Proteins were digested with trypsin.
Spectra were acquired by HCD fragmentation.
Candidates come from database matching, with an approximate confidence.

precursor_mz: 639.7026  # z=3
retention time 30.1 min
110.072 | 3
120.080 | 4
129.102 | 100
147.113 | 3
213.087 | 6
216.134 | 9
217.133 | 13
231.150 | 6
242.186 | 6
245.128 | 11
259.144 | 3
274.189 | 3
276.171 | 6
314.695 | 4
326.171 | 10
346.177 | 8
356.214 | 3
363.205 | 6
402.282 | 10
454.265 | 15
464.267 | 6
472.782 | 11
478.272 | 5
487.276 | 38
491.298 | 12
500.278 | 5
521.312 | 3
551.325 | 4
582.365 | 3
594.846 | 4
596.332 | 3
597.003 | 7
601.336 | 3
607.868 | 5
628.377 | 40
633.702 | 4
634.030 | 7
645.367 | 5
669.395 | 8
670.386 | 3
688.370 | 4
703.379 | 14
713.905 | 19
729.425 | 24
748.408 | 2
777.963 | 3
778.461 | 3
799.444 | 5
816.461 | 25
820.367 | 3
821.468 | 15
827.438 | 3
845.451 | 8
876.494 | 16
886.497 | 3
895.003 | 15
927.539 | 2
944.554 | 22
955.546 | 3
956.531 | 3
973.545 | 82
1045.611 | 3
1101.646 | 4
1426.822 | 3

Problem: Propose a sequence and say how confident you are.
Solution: KFSKPDLKPFTPEVRK
Estimated confidence: secure
Close rivals: n/a

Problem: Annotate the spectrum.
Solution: imm. F (120.08), y1-H2O (129.10), y1 (147.11), PD internal (213.09), SK internal (216.13), PF-CO internal (217.13), LK internal (242.19), PF internal (245.13), b2-NH3 (259.14), b2 (276.17), y5^2+ (314.70), PDL internal (326.17), b3-NH3 (346.18), y6-H2O^2+ (356.21), b3 (363.21), y3 (402.28), KPDL internal (454.27), b8-NH3^2+ (464.27), b8^2+ (472.78), y8-H2O^2+ (478.27), y8^2+ (487.28), b4 (491.30), b9^2+ (521.31), y9^2+ (551.33), b10^2+ (594.85), y15^3+ (597.00), y10^2+ (607.87), y5 (628.38), prec-H2O^3+ (633.70), prec-NH3^3+ (634.03), b11^2+ (645.37), b6 (703.38), y12^2+ (713.91), y6 (729.43), y13^2+ (777.96), y13^2+ isotope (778.46), b7-NH3 (799.44), b7 (816.46), y14^2+ (821.47), y7 (876.49), y15-NH3^2+ (886.50), y15^2+ (895.00), b8-NH3 (927.54), b8 (944.55), y8-H2O (955.55), y8-NH3 (956.53), y8 (973.55), y9 (1101.65), y12 (1426.82)